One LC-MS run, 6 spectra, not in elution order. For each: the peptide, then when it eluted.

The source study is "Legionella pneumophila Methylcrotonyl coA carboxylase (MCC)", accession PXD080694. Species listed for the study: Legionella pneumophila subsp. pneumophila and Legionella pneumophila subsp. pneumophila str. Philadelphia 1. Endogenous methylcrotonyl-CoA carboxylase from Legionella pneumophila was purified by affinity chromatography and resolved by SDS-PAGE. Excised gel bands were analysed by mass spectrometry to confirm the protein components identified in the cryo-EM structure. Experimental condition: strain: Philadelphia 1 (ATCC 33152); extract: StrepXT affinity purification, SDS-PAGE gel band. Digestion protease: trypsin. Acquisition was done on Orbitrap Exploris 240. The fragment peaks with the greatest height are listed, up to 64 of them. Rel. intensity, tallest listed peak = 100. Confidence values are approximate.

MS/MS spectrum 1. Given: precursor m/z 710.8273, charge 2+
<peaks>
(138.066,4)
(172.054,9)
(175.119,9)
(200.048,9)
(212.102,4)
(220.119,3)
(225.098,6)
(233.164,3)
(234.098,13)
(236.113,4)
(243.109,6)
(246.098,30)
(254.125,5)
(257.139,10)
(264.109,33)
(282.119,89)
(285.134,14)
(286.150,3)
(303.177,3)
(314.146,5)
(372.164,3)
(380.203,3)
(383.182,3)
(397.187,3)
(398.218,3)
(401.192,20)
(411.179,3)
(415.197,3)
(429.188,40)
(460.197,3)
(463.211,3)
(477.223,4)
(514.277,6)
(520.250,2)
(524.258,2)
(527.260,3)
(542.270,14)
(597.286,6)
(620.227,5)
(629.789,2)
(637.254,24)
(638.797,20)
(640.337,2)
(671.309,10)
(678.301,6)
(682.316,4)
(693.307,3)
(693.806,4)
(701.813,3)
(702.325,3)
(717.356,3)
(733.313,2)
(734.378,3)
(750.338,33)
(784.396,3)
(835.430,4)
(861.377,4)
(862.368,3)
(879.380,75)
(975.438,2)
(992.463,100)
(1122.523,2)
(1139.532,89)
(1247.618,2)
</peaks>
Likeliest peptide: GSHFIELC(cam)C(pam)QR
Match confidence: probable
Explained peaks: y1+ (175.119), SH internal (225.098), a3+ (254.125), HF-CO internal (257.139), b3-H2O+ (264.109), b3+ (282.119), HF internal (285.134), y2-NH3+ (286.150), y2+ (303.177), SHF internal (372.164), HFI internal (398.218), a4+ (401.192), b4-H2O+ (411.179), b4+ (429.188), y3-NH3+ (460.197), y3+ (477.223), a5+ (514.277), b5-H2O+ (524.258), HFIE internal (527.260), b5+ (542.270), y4-NH3+ (620.227), y9-H2O++ (629.789), y4+ (637.254), y9++ (638.797), b6+ (671.309), y10++ (682.316), precursor-H2O++ (701.813), y5-NH3+ (733.313), y5+ (750.338), b7+ (784.396), y6-H2O+ (861.377), y6+ (879.380), y7-NH3+ (975.438), y7+ (992.463), y8+ (1139.532)
Recorded at 33.0 min

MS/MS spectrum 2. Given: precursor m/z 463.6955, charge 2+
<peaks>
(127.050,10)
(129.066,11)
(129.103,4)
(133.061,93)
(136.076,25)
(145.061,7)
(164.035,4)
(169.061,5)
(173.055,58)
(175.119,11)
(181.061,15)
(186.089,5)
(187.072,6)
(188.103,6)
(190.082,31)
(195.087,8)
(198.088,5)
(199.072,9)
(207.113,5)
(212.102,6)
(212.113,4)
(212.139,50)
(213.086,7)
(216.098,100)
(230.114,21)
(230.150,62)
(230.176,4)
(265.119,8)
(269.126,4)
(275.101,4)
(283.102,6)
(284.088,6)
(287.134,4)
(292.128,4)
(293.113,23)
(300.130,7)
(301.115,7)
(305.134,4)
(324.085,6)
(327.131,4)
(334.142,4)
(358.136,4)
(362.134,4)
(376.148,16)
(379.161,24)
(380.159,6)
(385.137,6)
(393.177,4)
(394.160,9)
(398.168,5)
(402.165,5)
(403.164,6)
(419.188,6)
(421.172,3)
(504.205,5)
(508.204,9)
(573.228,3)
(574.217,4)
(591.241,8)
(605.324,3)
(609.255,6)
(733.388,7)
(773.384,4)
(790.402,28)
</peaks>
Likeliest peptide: SQYETQGN
Match confidence: confident
Explained peaks: y1+ (133.061), immonium Y (136.076), y2-NH3+ (173.055), QG internal (186.089), a2+ (188.103), y2+ (190.082), b2-H2O+ (198.088), b2-NH3+ (199.072), TQ-H2O internal (212.102), b2+ (216.098), TQ internal (230.114), YE-CO internal (265.119), TQG-H2O internal (269.126), YE-H2O internal (275.101), TQG internal (287.134), QY internal (292.128), YE internal (293.113), y3-H2O+ (300.130), y3-NH3+ (301.115), b3-NH3+ (362.134), YET-H2O internal (376.148), b3+ (379.161), YET internal (394.160), y4-NH3+ (402.165), y4+ (419.188), QYE internal (421.172), b4+ (508.204), b5-H2O+ (591.241), b5+ (609.255)
Recorded at 11.8 min

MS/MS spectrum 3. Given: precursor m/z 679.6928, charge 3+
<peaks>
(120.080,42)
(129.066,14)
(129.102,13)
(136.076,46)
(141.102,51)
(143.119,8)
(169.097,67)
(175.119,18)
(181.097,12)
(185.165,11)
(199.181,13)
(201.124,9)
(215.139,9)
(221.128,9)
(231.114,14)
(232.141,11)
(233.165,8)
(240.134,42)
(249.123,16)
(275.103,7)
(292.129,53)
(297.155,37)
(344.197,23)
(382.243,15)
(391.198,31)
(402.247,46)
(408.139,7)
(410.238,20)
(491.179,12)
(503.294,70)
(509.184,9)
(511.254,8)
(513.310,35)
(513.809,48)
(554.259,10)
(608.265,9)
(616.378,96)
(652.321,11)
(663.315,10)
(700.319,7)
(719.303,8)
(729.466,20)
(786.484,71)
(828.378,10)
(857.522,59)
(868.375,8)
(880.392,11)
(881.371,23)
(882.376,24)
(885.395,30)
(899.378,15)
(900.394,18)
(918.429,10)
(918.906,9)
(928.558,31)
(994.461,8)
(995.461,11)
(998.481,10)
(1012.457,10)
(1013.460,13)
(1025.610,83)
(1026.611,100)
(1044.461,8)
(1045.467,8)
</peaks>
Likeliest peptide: YQVYEDTIPAAGIITGIGR
Match confidence: confident
Explained peaks: AG internal (129.066), immonium Y (136.076), PA-CO internal (141.102), PA internal (169.097), y1+ (175.119), TI internal (215.139), y2+ (232.141), PAA internal (240.134), b2-NH3+ (275.103), b2+ (292.129), PAAG internal (297.155), b3+ (391.198), y4+ (402.247), YED internal (408.139), PAAGI internal (410.238), y5+ (503.294), y11++ (513.310), b4+ (554.259), y6+ (616.378), y7+ (729.466), y8+ (786.484), y9+ (857.522), b7-H2O+ (881.371), b7-H2O+ isotope (882.376), b7+ (899.378), y10+ (928.558), b8-H2O+ (994.461), b8+ (1012.457), b8+ isotope (1013.460), y11+ (1025.610), y11+ isotope (1026.611)
Recorded at 52.0 min

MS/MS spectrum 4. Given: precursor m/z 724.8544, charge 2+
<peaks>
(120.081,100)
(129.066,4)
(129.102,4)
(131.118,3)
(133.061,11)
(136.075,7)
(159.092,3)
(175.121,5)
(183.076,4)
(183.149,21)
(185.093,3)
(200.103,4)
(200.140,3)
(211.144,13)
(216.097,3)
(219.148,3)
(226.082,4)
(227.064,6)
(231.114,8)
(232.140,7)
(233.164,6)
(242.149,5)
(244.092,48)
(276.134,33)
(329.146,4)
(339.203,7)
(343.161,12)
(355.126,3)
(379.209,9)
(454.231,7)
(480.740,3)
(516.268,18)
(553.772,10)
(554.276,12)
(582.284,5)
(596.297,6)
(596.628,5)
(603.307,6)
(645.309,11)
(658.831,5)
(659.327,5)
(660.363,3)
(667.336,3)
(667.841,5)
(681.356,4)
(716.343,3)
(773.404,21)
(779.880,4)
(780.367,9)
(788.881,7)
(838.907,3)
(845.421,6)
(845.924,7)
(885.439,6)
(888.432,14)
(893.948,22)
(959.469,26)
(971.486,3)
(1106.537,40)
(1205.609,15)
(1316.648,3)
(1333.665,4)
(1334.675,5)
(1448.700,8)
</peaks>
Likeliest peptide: DQVFADKEHFGR
Match confidence: probable
Explained peaks: immonium F (120.081), y1+ (175.121), a2+ (216.097), b2-H2O+ (226.082), b2-NH3+ (227.064), y2+ (232.140), b2+ (244.092), b3+ (343.161), y3+ (379.209), y4+ (516.268), y9++ (553.772), y9++ isotope (554.276), y10++ (603.307), y5+ (645.309), y11++ (667.336), precursor-NH3++ (716.343), y6+ (773.404), y7+ (888.432), y8+ (959.469), y9+ (1106.537), y10+ (1205.609), y11-NH3+ (1316.648), y11+ (1333.665), y11+ isotope (1334.675), precursor+ (1448.700)
Recorded at 57.0 min

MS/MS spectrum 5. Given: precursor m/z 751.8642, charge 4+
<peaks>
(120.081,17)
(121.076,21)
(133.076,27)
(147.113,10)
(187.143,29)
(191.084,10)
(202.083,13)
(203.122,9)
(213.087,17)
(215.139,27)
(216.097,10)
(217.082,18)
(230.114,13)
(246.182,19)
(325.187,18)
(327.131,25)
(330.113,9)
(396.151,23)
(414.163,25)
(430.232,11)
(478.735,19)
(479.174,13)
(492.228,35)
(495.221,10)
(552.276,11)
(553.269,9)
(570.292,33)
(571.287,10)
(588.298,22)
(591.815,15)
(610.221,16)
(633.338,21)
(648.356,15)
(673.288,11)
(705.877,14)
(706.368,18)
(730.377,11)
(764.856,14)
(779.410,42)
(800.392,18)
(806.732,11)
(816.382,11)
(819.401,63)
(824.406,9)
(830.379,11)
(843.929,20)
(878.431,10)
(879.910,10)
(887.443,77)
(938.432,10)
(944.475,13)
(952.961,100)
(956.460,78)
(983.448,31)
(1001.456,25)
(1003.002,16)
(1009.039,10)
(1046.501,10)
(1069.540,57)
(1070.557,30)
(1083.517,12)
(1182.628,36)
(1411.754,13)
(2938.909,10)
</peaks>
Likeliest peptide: LTQSSAPDNSVMSEFDIILHGESYHVK
Match confidence: confident
Explained peaks: immonium F (120.081), y1+ (147.113), a2+ (187.143), NS internal (202.083), PD internal (213.087), b2+ (215.139), QS internal (216.097), SE internal (217.082), TQ internal (230.114), y2+ (246.182), b3-H2O+ (325.187), PDN internal (327.131), PDNS internal (414.163), b4+ (430.232), y8++ (478.735), SEFD internal (479.174), b6-H2O+ (570.292), b6+ (588.298), y10++ (591.815), y5+ (633.338), y11++ (648.356), y12++ (705.877), y13++ (779.410), y7+ (819.401), y14++ (843.929), y15-H2O++ (878.431), y15++ (887.443), y16++ (952.961), y8+ (956.460), b10-H2O+ (983.448), b10+ (1001.456), y9+ (1069.540), y10+ (1182.628)
Recorded at 53.8 min

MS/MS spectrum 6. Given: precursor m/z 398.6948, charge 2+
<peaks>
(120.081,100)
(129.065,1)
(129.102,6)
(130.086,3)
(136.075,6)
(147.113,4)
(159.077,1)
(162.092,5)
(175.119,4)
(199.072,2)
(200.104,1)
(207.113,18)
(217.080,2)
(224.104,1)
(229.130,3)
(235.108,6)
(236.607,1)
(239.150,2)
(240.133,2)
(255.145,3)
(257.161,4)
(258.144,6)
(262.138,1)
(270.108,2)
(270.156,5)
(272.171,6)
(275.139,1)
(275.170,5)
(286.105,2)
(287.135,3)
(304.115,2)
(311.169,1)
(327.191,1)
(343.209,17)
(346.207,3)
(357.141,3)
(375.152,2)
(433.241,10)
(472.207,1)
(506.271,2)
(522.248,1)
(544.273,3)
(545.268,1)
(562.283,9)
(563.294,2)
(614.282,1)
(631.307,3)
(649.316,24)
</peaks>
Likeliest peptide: FSESAQK
Match confidence: confident
Explained peaks: immonium F (120.081), y1-H2O+ (129.102), y1-NH3+ (130.086), y1+ (147.113), SA internal (159.077), SE-H2O internal (199.072), AQ internal (200.104), a2+ (207.113), SE internal (217.080), b2+ (235.108), y2-H2O+ (257.161), y2-NH3+ (258.144), y2+ (275.170), SES-H2O internal (286.105), SAQ internal (287.135), SES internal (304.115), y3+ (346.207), SESA internal (375.152), y4+ (433.241), y5-H2O+ (544.273), y5+ (562.283), y6-H2O+ (631.307), y6+ (649.316)
Recorded at 12.0 min